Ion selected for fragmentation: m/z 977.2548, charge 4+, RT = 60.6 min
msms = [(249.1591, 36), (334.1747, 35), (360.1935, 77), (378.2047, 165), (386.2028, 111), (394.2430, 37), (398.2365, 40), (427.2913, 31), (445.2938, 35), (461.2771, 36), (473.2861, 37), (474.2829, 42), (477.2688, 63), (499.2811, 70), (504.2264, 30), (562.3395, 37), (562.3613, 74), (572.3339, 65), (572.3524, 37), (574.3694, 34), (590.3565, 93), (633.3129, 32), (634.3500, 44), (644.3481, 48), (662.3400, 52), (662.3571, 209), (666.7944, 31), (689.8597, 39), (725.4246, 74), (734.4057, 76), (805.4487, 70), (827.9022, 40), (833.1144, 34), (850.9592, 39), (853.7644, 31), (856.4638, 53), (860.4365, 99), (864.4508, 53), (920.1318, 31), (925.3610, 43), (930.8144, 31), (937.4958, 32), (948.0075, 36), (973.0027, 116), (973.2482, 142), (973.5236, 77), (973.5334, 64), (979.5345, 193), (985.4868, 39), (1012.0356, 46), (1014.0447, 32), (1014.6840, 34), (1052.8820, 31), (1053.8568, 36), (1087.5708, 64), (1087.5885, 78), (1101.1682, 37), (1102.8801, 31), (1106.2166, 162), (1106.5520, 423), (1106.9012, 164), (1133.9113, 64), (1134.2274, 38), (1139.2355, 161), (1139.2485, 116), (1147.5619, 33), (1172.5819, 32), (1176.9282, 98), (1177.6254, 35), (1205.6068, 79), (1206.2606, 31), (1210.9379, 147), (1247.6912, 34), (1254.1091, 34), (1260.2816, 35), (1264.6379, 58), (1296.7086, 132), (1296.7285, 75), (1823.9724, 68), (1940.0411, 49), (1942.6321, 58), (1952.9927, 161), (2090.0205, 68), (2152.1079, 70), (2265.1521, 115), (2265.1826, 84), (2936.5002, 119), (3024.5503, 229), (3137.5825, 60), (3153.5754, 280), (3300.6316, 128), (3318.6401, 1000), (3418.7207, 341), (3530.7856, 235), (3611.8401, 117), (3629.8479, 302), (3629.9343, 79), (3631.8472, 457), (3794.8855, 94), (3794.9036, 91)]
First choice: LYTLVYESEENATKIEQALNFAYKNPAASITASQK (prob. 0.99)
Modifications: none
Theoretical neutral mass: 3904.9735 Da
Precursor mass error: +4.3 ppm
Precursor neutral mass: 3904.990 Da
Annotation:
249.16 a2
360.19 b3-H2O
378.20 b3
477.27 int YTLV
562.36 a5
572.35 b5-H2O
590.36 b5
689.86 y13(2+)
734.41 y7
805.45 y8
864.45 b7-H2O
948.01 y18(2+)
973.00 parent-NH3(4+)
973.25 parent-NH3(4+) isotope
973.53 y10
1012.04 y19(2+)
1087.57 y11
1106.22 y30(3+)
1106.55 y30(3+) isotope
1139.24 y31(3+)
1176.93 y32(3+)
1247.69 y23(2+)
1264.64 b22(2+)
1823.97 y17
2152.11 y20
2265.18 y21
3024.55 y28
3153.58 y29
3611.84 y33-H2O
3629.85 y33
3631.85 b33

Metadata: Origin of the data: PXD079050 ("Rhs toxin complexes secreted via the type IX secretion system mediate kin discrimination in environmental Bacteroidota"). Sample source (organism): Chryseobacterium nematophagum. Peptides were produced with trypsin as the protease. The instrument used was timsTOF HT.